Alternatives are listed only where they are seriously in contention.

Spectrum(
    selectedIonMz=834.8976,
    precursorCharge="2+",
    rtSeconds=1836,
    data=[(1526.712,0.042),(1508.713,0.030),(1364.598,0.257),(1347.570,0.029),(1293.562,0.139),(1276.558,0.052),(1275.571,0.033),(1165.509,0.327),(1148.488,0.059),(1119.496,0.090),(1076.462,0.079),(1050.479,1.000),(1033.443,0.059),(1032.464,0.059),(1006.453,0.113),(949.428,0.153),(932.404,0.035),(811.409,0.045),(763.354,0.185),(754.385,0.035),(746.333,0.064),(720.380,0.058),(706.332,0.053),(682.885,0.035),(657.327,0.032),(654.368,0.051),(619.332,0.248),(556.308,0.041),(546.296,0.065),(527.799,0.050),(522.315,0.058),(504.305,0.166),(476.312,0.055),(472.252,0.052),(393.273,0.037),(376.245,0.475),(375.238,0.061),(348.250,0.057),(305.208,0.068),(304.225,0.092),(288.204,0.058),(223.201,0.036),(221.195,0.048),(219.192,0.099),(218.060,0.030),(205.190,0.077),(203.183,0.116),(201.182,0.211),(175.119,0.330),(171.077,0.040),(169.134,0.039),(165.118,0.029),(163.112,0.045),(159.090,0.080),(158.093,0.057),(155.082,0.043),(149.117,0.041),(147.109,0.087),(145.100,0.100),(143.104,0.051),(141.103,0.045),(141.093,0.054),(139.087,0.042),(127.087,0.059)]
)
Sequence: [+304.2054]-AQN[+0.9840]TWGC[+57.0215]GNSLR (prob. 90%)
PTMs: an iTRAQ 8-plex tag on the N-terminus, deamidation on N3 and carbamidomethylation on C7 | Molecular formula: C62[13C]7H109N22[15N]O23S | Bonds covered: 10 of 11 | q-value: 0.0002 | Order not shown by the fragments: G8-N9
Peak assignments:
* 175.119 = y1
* 288.204 = y2
* 375.238 = y3
* 546.296 = y5
* 706.332 = y6
* 763.354 = y7
* 949.428 = y8
* 1050.479 = y9
* 1165.509 = y10
* 1293.562 = y11
* 376.245 = b1
* 504.305 = b2
* 619.332 = b3
* 720.380 = b4
* 158.093 = y1-NH3
* 472.252 = y4-NH3
* 746.333 = y7-NH3
* 932.404 = y8-NH3
* 1032.464 = y9-H2O
* 1033.443 = y9-NH3
* 1148.488 = y10-NH3
* 1275.571 = y11-H2O
* 1276.558 = b9-H2O
* 1364.598 = b10-NH3
* 348.250 = a1
* 476.312 = a2
* 218.060 = int GC[+57.0215]
* 159.090 = imm. W

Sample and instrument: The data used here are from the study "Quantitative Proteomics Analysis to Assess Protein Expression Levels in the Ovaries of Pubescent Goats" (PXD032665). Sample origin: Capra hircus. Sample conditions: strain: Anhui white goat; material: ovary; itraq mix: prepubertal and pubertal ovaries. Enzymatic digestion was performed using trypsin. Measurements were performed with Q Exactive HF as the instrument.